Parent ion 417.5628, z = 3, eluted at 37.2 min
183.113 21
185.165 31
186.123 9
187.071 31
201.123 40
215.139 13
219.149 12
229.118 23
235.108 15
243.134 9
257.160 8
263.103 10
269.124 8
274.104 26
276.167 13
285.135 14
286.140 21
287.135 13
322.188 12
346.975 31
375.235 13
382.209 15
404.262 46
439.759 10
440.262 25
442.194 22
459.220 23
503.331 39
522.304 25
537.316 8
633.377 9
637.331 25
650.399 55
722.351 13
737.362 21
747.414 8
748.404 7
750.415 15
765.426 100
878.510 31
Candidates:
  SGEVIDFVTRK, 99%
Modified residues: none
Molecular formula: C55H91N15O18
Calculated mass: 1249.6667 Da
Explained intensity: 41%
Cleavages seen: 6 of 10
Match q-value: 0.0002
Protein's organism: Chlorobaculum tepidum
Measured neutral mass: 1249.667 Da
Ions assigned: 404.26: y3; 503.33: y4; 650.40: y5; 765.43: y6; 878.51: y7; 439.76: y7^2; 274.10: b3; 633.38: y5-17; 747.41: y6-18; 748.40: y6-17; 286.14: int. GEV

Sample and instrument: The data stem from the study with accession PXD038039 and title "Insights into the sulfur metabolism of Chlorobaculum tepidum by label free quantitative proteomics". In terms of species, the sample is from Chlorobaculum tepidum TLS. Experimental condition: material: extracellular sulfur globules; time: 40 hours post incubation. Protease used: trypsin. Fragmentation: HCD.